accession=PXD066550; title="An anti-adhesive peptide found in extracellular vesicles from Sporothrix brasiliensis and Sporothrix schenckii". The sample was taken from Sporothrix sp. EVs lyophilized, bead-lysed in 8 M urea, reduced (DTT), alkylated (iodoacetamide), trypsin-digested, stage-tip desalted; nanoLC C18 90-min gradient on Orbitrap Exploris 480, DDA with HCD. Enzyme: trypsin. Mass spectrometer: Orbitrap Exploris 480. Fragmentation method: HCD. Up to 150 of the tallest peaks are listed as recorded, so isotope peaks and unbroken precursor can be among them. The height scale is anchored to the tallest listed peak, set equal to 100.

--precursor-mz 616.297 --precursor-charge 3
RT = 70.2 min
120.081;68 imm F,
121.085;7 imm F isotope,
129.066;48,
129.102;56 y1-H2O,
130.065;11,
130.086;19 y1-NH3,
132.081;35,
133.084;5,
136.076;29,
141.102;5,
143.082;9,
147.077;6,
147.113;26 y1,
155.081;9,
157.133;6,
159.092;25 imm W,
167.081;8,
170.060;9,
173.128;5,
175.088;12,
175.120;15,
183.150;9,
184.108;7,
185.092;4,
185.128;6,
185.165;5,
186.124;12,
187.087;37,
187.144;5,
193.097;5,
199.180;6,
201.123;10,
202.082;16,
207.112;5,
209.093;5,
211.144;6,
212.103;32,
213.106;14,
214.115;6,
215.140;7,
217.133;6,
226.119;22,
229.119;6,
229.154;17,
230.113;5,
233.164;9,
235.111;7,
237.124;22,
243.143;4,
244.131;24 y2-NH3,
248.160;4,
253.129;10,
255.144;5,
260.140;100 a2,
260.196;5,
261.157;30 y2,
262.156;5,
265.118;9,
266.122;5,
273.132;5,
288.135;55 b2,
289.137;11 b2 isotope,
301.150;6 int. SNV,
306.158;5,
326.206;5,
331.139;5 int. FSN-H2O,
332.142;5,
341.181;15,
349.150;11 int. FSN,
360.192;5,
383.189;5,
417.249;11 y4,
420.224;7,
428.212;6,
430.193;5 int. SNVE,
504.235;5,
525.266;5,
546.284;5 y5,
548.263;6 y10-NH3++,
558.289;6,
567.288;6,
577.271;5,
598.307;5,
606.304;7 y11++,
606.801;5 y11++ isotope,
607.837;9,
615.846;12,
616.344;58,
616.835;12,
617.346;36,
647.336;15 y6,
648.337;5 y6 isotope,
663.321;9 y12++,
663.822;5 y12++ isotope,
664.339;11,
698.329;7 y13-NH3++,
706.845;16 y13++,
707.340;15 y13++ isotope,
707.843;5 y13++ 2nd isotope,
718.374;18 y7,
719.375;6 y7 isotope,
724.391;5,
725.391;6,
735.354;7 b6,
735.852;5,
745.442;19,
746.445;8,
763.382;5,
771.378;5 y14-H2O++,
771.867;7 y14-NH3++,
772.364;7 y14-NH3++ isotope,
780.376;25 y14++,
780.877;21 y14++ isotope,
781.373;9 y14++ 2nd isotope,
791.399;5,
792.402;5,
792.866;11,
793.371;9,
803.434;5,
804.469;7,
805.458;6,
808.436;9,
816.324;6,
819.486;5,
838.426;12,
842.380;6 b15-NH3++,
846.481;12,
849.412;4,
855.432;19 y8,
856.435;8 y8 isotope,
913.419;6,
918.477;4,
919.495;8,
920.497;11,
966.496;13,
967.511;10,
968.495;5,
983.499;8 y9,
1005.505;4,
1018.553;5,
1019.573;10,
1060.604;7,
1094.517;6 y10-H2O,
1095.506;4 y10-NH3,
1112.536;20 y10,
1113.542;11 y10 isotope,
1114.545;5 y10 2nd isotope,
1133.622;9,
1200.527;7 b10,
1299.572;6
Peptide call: TWFSNVEQHATEGVNK - 99%
Mods: none | Elemental formula: C81H119N23O27 | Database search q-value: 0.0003 | Observed mass: 1845.869 Da | Stretches of unproven order: T1-W2, G13-V14